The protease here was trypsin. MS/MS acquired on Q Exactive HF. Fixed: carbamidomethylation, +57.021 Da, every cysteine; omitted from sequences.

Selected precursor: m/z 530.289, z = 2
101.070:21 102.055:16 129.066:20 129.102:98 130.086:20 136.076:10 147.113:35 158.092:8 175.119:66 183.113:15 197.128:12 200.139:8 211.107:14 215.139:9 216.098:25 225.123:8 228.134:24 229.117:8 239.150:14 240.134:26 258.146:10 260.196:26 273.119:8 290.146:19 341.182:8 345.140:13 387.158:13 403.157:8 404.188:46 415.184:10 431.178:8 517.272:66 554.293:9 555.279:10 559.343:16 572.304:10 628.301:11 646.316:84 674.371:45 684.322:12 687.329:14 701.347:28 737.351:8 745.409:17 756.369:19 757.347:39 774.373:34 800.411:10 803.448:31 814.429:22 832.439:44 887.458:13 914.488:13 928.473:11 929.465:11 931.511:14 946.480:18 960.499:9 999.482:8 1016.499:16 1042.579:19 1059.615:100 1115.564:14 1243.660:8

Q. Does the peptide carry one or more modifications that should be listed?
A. The answer is no.

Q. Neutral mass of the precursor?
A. Taking the proton mass 1.00728 off the m/z and then multiplying by 2 gives 1058.563 Da.

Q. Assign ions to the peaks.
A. y1 = 175.119, y5 = 745.409, y6 = 832.439, y7 = 931.511, b2 = 228.134, y1-NH3 = 158.092, y6-H2O = 814.429, y7-NH3 = 914.488, b2-NH3 = 211.107, a1 = 101.070, a2 = 200.139, imm. E = 102.055

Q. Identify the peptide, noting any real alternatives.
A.
1) QVSRERER - 98%
Likely co-fragmented peptide: TNEKVELQELNDR, charge 3, m/z 529.94; its peaks: b2 = 216.098, y2 = 290.146, b3 = 345.140, y3 = 404.188, y4 = 517.272, b5 = 572.304, y5 = 646.316, b6 = 701.347, y6 = 774.373, y7 = 887.458, y8 = 1016.499, y9 = 1115.564, y10 = 1243.660